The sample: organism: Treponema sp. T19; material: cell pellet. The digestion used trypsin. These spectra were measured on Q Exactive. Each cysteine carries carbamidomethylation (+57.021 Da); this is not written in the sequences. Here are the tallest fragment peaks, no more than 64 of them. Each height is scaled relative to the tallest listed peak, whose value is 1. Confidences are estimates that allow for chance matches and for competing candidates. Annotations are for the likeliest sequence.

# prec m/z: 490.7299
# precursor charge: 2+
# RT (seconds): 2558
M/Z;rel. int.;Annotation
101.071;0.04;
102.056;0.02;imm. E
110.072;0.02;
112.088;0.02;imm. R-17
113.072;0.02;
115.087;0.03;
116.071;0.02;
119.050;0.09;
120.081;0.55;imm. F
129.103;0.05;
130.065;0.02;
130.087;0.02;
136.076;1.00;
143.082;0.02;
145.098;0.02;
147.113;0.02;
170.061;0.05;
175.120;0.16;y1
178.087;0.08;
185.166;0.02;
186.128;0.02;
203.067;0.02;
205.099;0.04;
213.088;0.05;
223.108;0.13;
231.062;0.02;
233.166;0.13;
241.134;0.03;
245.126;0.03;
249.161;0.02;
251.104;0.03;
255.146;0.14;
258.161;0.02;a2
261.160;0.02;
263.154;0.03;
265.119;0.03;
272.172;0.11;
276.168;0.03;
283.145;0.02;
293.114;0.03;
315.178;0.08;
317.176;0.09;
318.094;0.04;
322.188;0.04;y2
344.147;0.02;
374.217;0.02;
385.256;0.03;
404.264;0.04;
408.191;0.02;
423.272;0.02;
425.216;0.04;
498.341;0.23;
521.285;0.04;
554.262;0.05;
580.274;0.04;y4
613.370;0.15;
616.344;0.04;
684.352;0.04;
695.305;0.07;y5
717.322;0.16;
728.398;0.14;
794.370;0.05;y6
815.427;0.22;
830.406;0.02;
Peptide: WVDEEFR
Posterior probability: 0.99
Molecular formula: C45H61N11O14
Monoisotopic mass: 979.4399 Da
Error: +5.4 ppm
Explained intensity: 20%
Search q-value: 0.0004